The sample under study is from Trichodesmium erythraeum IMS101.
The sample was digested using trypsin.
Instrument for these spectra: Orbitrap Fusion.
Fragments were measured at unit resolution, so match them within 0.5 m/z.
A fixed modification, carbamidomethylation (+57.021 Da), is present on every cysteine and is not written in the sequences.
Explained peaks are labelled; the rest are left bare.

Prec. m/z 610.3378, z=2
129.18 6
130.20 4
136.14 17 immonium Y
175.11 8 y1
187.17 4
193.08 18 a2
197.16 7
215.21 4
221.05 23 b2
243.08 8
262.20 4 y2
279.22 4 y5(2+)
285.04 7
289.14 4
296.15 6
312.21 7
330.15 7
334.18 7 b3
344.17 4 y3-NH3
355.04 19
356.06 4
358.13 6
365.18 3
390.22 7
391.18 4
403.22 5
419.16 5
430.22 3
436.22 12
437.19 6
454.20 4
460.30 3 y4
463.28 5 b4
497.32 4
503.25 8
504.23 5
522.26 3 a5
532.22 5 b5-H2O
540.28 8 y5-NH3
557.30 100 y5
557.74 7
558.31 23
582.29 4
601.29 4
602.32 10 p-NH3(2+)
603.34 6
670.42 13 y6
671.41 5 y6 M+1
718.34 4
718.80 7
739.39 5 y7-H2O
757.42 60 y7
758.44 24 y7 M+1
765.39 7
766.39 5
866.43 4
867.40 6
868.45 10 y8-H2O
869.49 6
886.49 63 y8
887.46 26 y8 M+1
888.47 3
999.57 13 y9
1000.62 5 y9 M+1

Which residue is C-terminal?
Arginine, written R.

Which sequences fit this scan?
GYIESIPVVSR
Estimated probability: 0.99

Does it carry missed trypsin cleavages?
No missed sites.